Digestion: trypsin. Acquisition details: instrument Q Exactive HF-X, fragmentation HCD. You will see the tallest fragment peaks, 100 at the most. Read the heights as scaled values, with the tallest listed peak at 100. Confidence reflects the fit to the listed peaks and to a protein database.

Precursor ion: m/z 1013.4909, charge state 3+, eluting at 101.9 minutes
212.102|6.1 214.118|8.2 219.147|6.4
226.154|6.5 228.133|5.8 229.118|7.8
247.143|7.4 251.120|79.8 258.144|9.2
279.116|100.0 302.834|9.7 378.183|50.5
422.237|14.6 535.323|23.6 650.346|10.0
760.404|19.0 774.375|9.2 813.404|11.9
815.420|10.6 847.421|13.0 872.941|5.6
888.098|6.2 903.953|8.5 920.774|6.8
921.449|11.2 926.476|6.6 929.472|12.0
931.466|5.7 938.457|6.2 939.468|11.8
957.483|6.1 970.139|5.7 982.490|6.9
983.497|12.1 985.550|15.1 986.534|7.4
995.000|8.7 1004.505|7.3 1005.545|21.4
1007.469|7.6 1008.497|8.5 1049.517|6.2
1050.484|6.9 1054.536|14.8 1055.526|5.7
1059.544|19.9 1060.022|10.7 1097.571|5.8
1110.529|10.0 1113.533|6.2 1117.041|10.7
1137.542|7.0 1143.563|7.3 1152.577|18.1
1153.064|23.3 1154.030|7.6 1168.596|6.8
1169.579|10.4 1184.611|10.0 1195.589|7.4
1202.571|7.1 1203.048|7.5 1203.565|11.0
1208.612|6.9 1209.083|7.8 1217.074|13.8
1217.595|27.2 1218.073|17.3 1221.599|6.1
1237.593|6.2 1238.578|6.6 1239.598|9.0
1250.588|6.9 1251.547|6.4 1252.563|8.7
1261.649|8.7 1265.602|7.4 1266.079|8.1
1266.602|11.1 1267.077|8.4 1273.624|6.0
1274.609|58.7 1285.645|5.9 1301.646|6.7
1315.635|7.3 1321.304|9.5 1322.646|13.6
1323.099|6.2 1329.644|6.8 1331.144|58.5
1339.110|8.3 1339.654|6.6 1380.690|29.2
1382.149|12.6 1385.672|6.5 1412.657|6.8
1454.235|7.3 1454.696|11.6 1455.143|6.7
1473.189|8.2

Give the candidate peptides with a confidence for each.
1. MFVLDEADEMLSRGFKDQIYDIFQK (99%)

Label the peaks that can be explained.
b2: 279.116
a2: 251.120
y21 2+: 1274.609
y22 2+: 1331.144
b3: 378.183
y23 2+: 1380.690
y4: 535.323
y17 2+: 1059.544
y19 2+: 1152.577
y8: 1054.536
y3: 422.237
y20 2+: 1217.074
y22-NH3 2+: 1322.646
y6: 813.404
y18 2+: 1117.041
y9: 1169.579
y5: 650.346
y2-NH3: 258.144
y16 2+: 995.000
b21 2+: 1252.563
y21-NH3 2+: 1266.079
internal LD: 229.118
y21-H2O 2+: 1265.602
internal FV: 247.143
y24 2+: 1454.235
y19-H2O 2+: 1143.563
internal FV-CO: 219.147
b19 2+: 1113.533
y14 2+: 872.941

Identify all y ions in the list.
y3, y4, y5, y6, y8, y9, y14, y16, y17, y18, y19, y20, y21, y22, y23 and y24.

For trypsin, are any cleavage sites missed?
Cleavage did not occur after R13 and K16; the total is 2.